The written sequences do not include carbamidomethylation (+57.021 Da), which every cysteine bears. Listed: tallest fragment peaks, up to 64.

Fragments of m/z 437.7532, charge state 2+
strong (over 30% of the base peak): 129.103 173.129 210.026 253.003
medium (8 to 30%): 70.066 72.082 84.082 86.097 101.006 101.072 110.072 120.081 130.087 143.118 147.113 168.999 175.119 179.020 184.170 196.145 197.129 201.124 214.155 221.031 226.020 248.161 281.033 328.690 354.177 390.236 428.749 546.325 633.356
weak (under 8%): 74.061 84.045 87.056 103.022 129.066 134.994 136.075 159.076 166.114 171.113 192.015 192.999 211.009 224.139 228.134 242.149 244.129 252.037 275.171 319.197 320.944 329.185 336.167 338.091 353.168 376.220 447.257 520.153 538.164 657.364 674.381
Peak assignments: 147.113 y1 +K | 248.161 y2 +T | 319.197 y3 +A | 390.236 y4 +A | 546.325 y6 +GV | 633.356 y7 +S | 242.149 b2 +QL | 329.185 b3 +S | 129.103 y1-H2O | 130.087 y1-NH3 | 224.139 b2-H2O | 101.072 a1 | 214.155 a2 | 428.749 precursor-H2O^2+ | 228.134 internal-GVA | 244.129 internal-SGV | 72.082 Imm-V | 74.061 Imm-T | 84.045 Imm-Q-NH3 | 84.082 Imm-K-NH3 | 86.097 Imm-L/I
Top hit: QLSGVAATK
Probability: 90%
Close rivals: SLQVATQK (prob. 5%)
Mods: none | Chemical formula: C37H67N11O13 | Theoretical neutral mass: 873.4920 Da | Mass error: -0.2 ppm | Share of listed intensity explained: 30% | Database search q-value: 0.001 | Species: Ectocarpus siliculosus | Observed mass: 873.492 Da | Residues the ladder does not order: Q1-L2, G4-V5

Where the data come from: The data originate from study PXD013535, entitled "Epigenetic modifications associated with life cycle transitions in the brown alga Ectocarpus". Organism of origin: Ectocarpus siliculosus. Conditions of this sample: strain: Ec32; material: histones from isolated nuclei; extract: acid-extracted histones, SDS-PAGE gel band, protease digest. The protease here was trypsin. The fragmentation method was HCD, and the measurements were made on Q Exactive HF-X.